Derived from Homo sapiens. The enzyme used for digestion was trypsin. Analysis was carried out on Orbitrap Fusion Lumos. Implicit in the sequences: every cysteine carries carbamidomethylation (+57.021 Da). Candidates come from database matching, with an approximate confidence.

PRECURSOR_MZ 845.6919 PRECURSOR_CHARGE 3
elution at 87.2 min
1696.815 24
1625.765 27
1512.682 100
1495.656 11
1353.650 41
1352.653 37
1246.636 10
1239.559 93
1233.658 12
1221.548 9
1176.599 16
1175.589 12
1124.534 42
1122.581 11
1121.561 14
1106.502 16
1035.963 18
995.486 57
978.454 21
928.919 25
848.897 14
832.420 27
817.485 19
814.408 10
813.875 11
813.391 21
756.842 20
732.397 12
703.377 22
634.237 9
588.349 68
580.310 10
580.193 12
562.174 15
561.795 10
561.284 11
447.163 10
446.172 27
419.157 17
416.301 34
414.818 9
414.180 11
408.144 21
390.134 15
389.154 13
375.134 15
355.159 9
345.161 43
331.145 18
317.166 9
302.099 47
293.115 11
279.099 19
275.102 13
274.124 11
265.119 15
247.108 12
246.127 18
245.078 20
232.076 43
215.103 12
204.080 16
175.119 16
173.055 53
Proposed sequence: GDEYDVCAICLDEYEDGDKLR, probability 99%
Calculated mass: 2534.0577 Da | Precursor mass error: -1.5 ppm | Backbone bonds with an ion: 17 of 20 | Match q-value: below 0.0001 | Protein's organism: Homo sapiens | Residues whose order the peaks leave open: G1-D2, G17-D18, K19-L20
Annotated peaks: y12+ = 1512.682; y10+ = 1239.559; y5+ = 588.349; y8+ = 995.486; b2+ = 173.055; b3+ = 302.099; int(CAI) = 345.161; int(CA) = 232.076; y9+ = 1124.534; y11+ isotope = 1353.650; y11+ = 1352.653; y3+ = 416.301; y7+ = 832.420; int(DVCA) = 446.172; y13+ = 1625.765; y15++ = 928.919; y14+ = 1696.815; y6+ = 703.377; y13++ = 813.391; y16++ = 978.454; int(DEY) = 408.144; y12++ = 756.842; int(DE) = 245.078; int(YD) = 279.099; y17++ = 1035.963; int(VCA) = 331.145; int(IC-CO) = 246.127; int(CA-CO) = 204.080; y1+ = 175.119; y9-H2O+ = 1106.502; int(DEY-H2O) = 390.134; int(DVC) = 375.134; b5-H2O+ = 562.174; int(EY-CO) = 265.119; y14++ = 848.897; int(CLD) = 389.154; int(DV) = 215.103; b5+ = 580.193; int(IC) = 274.124; y12-NH3+ = 1495.656; int(EY) = 293.115; b4-H2O+ = 447.163; y7-H2O+ = 814.408; y10-H2O+ = 1221.548